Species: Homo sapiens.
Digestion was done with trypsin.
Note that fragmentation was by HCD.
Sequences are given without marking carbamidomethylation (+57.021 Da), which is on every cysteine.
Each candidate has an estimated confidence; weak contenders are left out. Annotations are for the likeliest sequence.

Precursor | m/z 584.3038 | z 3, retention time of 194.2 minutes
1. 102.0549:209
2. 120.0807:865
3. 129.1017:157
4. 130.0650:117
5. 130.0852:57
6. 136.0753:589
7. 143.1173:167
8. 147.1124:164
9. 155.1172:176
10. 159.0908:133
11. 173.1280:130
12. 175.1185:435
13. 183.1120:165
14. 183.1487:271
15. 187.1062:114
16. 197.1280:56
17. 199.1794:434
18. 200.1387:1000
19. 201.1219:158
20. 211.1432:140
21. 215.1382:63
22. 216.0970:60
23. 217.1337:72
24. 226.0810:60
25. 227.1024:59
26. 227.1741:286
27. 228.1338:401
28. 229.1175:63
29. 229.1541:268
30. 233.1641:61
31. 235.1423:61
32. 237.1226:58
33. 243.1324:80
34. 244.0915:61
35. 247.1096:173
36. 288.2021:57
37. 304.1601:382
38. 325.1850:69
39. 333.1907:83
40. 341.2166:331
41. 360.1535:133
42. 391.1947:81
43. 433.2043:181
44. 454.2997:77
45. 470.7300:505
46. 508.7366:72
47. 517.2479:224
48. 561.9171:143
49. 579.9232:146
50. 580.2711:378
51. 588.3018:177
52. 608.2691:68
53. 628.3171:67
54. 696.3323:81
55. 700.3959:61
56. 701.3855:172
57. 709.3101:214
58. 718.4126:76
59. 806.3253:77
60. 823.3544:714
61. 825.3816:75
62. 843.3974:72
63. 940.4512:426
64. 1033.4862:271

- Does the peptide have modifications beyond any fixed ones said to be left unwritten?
  No, there is none to report.

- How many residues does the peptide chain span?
  It contains 14 residues.

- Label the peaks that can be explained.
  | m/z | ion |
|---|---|
| 175.1185 | y1 +R |
| 304.1601 | y2 +E |
| 433.2043 | y3 +E |
| 580.2711 | y4 +F |
| 709.3101 | y5 +E |
| 823.3544 | y6 +N |
| 1033.4862 | y8 +PL |
| 517.2479 | y8(2+) |
| 227.1741 | b2 +IL |
| 341.2166 | b3 +N |
| 454.2997 | b4 +L |
| 718.4126 | b6 +YT |
| 806.3253 | y6-17 |
| 508.7366 | y8-17(2+) |
| 700.3959 | b6-18 |
| 701.3855 | b6-17 |
| 199.1794 | a2 |
| 183.1487 | int(PL-28) |
| 200.1387 | int(LN-28) |
| 211.1432 | int(PL) |
| 216.0970 | int(NE-28) |
| 226.0810 | int(NE-18) |
| 228.1338 | int(LN) |
| 244.0915 | int(NE) |
| 325.1850 | int(PLN) |
| 391.1947 | int(NLY) |
| 102.0549 | imm. E |
| 120.0807 | imm. F |
| 136.0753 | imm. Y |

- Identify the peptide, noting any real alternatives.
  ILNLYTPLNEFEER
Estimated probability: 0.99

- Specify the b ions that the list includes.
  b2, b3, b4 and b6.

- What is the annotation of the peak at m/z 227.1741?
  The m/z 227.1741 peak is b2, meaning the first 2 residues (IL), charge 1+.

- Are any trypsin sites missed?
  It has none.

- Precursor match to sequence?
  The computed m/z is 584.3052; the error is therefore -2.4 ppm.